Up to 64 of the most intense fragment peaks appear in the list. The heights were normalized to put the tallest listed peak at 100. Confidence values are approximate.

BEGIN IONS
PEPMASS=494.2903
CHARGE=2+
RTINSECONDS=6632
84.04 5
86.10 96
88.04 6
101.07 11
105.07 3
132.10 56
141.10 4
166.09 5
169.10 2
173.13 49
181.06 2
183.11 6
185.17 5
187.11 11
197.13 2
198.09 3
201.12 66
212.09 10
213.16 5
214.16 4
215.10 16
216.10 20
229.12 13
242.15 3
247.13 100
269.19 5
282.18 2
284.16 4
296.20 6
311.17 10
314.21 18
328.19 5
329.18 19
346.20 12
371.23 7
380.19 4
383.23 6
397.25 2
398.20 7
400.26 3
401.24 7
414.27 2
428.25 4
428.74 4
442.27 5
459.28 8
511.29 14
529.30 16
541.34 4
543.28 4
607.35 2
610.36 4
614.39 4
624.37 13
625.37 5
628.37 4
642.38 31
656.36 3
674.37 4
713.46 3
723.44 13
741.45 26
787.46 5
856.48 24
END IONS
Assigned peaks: 132.10 -> y1 +L; 247.13 -> y2 +D; 346.20 -> y3 +V; 459.28 -> y4 +I; 674.37 -> y6 +SQ; 787.46 -> y7 +L; 201.12 -> b2 +SL; 314.21 -> b3 +L; 401.24 -> b4 +S; 529.30 -> b5 +Q; 642.38 -> b6 +I; 741.45 -> b7 +V; 856.48 -> b8 +D; 229.12 -> y2-H2O; 328.19 -> y3-H2O; 656.36 -> y6-H2O; 183.11 -> b2-H2O; 296.20 -> b3-H2O; 383.23 -> b4-H2O; 511.29 -> b5-H2O; 624.37 -> b6-H2O; 723.44 -> b7-H2O; 173.13 -> a2; 614.39 -> a6; 713.46 -> a7; 185.17 -> internal IV-CO; 187.11 -> internal VD-CO; 198.09 -> internal SQ-H2O; 213.16 -> internal IV; 214.16 -> internal QI-CO; 215.10 -> internal VD; 216.10 -> internal SQ; 242.15 -> internal QI; 311.17 -> internal LSQ-H2O; 329.18 -> internal LSQ; 428.25 -> internal SQIV; 442.27 -> internal LLSQ; 84.04 -> imm(Q-NH3); 86.10 -> imm(L/I); 88.04 -> imm(D); 101.07 -> imm(Q)
Best match: SLLSQIVDL
Match confidence: confident
Lower-ranked matches: none
PTMs: none; Chemical formula: C44H78N10O15; Calculated mass: 986.5648 Da; Mass error: +1.2 ppm; Share of listed intensity explained: 89%; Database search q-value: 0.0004; From protein: Trafficking kinesin-binding protein 2 (TRAK2, O60296); Residues: 286-294; Measured neutral mass: 986.566 Da

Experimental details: The sample was obtained from Homo sapiens. Experimental condition: run type: fraction series; strain: SK-N-MC expressing HLA-A*02:01; material: cells; health: Ewing sarcoma; treatment: interferon gamma; dose: 100 IU/mL; time: 24 h; extract: HLA class I peptides (bb7.2 immunoprecipitation); fraction: 7. Data were acquired on peptides that had not been treated with a protease. Mass spectrometer Orbitrap Fusion, fragmentation HCD.